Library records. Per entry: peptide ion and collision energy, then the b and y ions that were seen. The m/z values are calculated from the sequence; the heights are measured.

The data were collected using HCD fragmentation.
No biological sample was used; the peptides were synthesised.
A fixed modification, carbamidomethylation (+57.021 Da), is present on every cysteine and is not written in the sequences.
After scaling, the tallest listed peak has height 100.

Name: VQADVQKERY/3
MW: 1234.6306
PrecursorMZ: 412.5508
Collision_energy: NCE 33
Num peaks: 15
182.081 30 y1
228.134 24 b2
338.182 25 y2
362.193 8 y5++
411.727 30 y6++
414.198 7 b4
467.225 48 y3
469.241 35 y7++
504.759 43 y8++
568.788 8 y9++
595.320 100 y4
723.378 90 y5
822.447 29 y6
937.474 37 y7
1008.511 12 y8

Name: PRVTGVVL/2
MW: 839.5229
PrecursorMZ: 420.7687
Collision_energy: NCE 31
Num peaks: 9
132.102 26 y1
231.170 12 y2
254.161 3 b2
256.153 1 b5++
305.687 1 b6++
454.277 1 b4
511.299 29 b5
610.367 100 b6
709.436 25 b7

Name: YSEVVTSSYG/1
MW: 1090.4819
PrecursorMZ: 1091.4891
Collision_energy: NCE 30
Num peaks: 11
239.103 16 y2
251.103 40 b2
326.135 10 y3
380.145 96 b3
413.167 6 y4
479.214 100 b4
514.214 7 y5
578.282 23 b5
679.330 11 b6
766.362 4 b7
853.394 2 b8

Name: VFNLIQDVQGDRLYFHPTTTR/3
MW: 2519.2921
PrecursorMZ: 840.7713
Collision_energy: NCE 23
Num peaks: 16
247.144 20 b2
361.187 40 b3
474.271 30 b4
575.315 20 y5
587.355 10 b5
693.362 10 b12++
732.373 15 y12++
796.402 15 y13++
831.436 15 b14++
845.937 15 y14++
903.450 35 y15++
967.479 100 y16++
973.500 10 b16++
1024.021 90 y17++
1080.563 30 y18++
1137.585 50 y19++

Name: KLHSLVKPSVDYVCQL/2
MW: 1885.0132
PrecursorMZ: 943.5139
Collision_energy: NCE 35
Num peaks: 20
132.102 6 y1
242.186 17 b2
260.160 34 y2
379.245 45 b3
420.191 68 y3
466.277 19 b4
545.343 9 b10++
579.361 45 b5
602.856 19 b11++
678.430 100 b6
684.388 18 b12++
733.922 18 b13++
806.525 42 b7
813.937 8 b14++
1080.503 9 y9
1089.678 11 b10
1204.705 15 b11
1208.598 9 y10
1367.768 12 b12
1466.837 9 b13

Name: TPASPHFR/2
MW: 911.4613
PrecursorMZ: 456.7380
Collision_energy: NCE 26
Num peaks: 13
175.119 4 y1
199.108 17 b2
270.145 12 b3
278.653 8 y4++
322.169 5 y5++
357.177 12 b4
357.688 6 y6++
406.214 100 y7++
459.246 4 y3
556.299 52 y4
643.331 40 y5
714.368 55 y6
811.421 10 y7

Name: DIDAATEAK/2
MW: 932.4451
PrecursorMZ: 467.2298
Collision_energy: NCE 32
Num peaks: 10
147.113 34 y1
218.150 26 y2
229.118 23 b2
344.145 9 b3
347.193 10 y3
415.182 2 b4
448.240 18 y4
519.277 22 y5
590.314 23 y6
705.341 100 y7